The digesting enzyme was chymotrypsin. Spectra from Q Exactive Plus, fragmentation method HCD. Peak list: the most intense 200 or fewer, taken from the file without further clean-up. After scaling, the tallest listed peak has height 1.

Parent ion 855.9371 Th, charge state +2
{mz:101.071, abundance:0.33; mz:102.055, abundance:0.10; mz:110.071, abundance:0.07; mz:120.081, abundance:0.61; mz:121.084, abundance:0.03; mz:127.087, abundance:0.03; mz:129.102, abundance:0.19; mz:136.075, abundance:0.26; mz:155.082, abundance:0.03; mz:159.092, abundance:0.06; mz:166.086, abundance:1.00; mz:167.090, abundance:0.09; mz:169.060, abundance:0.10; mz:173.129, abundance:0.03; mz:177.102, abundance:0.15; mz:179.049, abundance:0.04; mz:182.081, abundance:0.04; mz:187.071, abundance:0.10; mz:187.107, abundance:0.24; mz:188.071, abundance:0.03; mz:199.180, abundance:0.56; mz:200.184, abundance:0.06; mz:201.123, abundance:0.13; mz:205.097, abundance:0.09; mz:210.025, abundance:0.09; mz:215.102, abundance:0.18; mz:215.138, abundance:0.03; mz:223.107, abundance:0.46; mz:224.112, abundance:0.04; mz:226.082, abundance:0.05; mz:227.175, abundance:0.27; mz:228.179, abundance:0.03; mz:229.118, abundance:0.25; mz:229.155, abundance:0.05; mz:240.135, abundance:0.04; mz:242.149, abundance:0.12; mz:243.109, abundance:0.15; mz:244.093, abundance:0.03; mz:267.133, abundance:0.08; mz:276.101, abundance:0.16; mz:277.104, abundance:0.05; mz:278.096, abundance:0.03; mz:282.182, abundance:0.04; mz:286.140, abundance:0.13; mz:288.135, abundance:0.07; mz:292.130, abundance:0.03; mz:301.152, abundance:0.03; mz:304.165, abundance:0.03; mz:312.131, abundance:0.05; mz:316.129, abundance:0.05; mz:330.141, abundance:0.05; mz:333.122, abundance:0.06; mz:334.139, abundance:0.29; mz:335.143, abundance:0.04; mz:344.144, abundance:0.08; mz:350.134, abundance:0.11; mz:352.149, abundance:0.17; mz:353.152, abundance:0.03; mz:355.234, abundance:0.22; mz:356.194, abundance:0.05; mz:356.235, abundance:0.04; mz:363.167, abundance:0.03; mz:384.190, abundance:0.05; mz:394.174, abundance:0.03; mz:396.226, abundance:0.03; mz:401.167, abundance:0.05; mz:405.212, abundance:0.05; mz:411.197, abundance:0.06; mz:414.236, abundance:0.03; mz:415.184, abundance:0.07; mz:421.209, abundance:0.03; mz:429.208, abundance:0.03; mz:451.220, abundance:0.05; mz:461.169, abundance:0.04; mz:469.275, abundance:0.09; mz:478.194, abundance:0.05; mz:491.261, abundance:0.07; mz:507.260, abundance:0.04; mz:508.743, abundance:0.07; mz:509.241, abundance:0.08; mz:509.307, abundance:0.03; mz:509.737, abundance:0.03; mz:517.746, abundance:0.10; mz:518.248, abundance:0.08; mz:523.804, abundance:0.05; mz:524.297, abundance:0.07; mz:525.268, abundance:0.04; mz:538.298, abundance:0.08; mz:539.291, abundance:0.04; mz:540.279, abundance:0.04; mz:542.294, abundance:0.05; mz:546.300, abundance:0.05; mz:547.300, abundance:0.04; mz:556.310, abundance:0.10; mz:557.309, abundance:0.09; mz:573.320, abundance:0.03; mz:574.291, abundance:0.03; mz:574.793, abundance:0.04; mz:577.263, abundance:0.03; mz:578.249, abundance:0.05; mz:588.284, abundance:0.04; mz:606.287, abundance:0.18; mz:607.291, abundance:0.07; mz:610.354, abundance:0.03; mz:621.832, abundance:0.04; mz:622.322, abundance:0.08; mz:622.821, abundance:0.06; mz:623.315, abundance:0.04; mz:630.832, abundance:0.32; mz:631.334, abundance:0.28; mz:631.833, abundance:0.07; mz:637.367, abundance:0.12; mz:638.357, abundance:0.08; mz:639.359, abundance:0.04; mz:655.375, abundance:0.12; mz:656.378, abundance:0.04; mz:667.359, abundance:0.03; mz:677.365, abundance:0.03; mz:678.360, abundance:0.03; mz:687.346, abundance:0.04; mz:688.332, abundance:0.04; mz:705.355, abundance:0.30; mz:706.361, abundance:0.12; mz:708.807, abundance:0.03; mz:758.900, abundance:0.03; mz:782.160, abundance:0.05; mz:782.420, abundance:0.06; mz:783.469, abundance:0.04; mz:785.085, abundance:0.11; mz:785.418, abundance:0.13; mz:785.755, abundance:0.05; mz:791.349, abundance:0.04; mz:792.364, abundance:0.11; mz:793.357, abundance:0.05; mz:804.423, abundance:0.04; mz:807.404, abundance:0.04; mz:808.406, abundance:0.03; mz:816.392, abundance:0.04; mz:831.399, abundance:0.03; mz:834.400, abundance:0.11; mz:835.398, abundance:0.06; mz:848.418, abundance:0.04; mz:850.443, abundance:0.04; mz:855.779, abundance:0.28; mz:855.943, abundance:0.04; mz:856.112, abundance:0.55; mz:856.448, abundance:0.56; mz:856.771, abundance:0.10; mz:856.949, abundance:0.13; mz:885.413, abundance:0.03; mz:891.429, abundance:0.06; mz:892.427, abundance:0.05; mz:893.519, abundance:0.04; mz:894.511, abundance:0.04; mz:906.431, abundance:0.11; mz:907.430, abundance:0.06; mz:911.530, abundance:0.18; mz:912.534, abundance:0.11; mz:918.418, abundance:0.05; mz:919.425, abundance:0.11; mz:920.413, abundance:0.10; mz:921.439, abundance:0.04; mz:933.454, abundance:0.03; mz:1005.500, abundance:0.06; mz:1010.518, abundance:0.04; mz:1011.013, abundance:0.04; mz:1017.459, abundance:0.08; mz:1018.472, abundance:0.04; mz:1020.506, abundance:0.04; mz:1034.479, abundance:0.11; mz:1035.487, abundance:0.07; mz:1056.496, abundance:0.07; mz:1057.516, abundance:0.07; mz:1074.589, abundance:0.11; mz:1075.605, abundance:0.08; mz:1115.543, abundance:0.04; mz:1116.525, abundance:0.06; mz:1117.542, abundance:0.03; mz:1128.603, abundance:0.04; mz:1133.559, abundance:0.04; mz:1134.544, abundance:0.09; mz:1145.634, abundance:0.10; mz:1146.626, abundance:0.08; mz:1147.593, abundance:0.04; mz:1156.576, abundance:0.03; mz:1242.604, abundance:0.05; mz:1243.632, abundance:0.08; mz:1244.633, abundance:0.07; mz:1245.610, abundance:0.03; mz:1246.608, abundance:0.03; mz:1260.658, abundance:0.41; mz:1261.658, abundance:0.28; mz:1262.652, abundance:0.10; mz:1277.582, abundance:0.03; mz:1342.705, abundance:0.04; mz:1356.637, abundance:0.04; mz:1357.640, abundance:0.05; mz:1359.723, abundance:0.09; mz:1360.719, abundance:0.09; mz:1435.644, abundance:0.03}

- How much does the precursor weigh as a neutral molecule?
  Result 1709.860 Da; calc: (m/z − 1.00728) × 2.

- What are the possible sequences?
  LLQNSVKQYADVEGF
Reliability: almost certain, 99%

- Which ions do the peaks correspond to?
  166.09: y1+
223.11: y2+
352.15: y3+
451.22: y4+
1056.50: y9+
1242.60: y11+
1356.64: y12+
227.18: b2+
355.23: b3+
469.28: b4+
556.31: b5+
655.38: b6+
783.47: b7+
911.53: b8+
1074.59: b9+
1145.63: b10+
573.32: b10++
1260.66: b11+
630.83: b11++
1359.72: b12+
205.10: y2-H2O+
334.14: y3-H2O+
538.30: b5-H2O+
637.37: b6-H2O+
638.36: b6-NH3+
893.52: b8-H2O+
894.51: b8-NH3+
1128.60: b10-NH3+
1243.63: b11-NH3+
621.83: b11-H2O++
622.32: b11-NH3++
1342.71: b12-NH3+
199.18: a2+
187.07: AD internal
187.11: SV internal
201.12: VE-CO internal
215.10: DV internal
229.12: VE internal
242.15: LQ internal
243.11: QN internal
286.14: ADV internal
292.13: QY internal
301.15: NSV internal
312.13: QNS-H2O internal
330.14: QNS internal
344.14: DVE internal
350.13: YAD internal
356.19: LQN internal
363.17: QYA internal
401.17: DVEG internal
415.18: ADVE internal
429.21: QNSV internal
478.19: QYAD internal
491.26: KQYA internal
101.07: immonium Q
102.06: immonium E
120.08: immonium F
136.08: immonium Y
121.08: immonium F 13C
167.09: y1+ 13C
200.18: a2+ 13C
224.11: y2+ 13C
228.18: b2+ 13C
335.14: y3-H2O+ 13C
353.15: y3+ 13C
356.24: b3+ 13C
622.82: b11-NH3++ 13C
631.33: b11++ 13C
631.83: b11++ 13C2
639.36: b6-NH3+ 13C
656.38: b6+ 13C
912.53: b8+ 13C
1244.63: b11-NH3+ 13C
1261.66: b11+ 13C
1262.65: b11+ 13C2
1357.64: y12+ 13C
1360.72: b12+ 13C

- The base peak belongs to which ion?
  The peak at m/z 166.086 is assigned to y1+, which represents the last residue (F), charge 1+.

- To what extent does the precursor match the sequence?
  Computed m/z 855.9385, giving -1.6 ppm error.

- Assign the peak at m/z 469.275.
  m/z 469.275 = b4+; the first 4 residues (LLQN), charge 1+.